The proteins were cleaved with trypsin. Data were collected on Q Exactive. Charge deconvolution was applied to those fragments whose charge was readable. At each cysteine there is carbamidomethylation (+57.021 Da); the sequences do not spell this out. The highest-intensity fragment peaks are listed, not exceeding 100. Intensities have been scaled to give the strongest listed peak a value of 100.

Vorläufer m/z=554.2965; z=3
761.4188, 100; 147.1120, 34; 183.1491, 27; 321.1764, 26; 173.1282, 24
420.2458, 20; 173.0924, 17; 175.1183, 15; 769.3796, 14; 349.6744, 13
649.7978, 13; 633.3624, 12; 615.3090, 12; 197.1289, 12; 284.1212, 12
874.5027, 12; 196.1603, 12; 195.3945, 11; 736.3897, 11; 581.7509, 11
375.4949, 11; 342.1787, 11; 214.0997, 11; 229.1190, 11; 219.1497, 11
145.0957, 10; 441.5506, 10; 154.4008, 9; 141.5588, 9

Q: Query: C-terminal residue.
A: Lysine, K.

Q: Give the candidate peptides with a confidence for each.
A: ATEEALTALGANVVSSK
Confidence in the match: very strong

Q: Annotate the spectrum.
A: 145.0957 [a2], 147.1120 [y1], 173.0924 [b2], 284.1212 [b3-H2O], 321.1764 [y3], 342.1787 [internal-GANV], 420.2458 [y4], 615.3090 [b6], 633.3624 [y6], 736.3897 [y15-NH3^2], 761.4188 [y8], 769.3796 [b8-H2O], 874.5027 [y9]

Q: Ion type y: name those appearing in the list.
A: y1, y3, y4, y6, y8 and y9.

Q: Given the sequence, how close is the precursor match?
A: Error -0.2 ppm vs. calculated m/z 554.2966.

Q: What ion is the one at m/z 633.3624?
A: Peak at m/z 633.3624, assigned y6: the last 6 residues (NVVSSK), charge 1+.

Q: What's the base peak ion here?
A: m/z 761.4188 is due to y8, that is, the last 8 residues (GANVVSSK), charge 1+.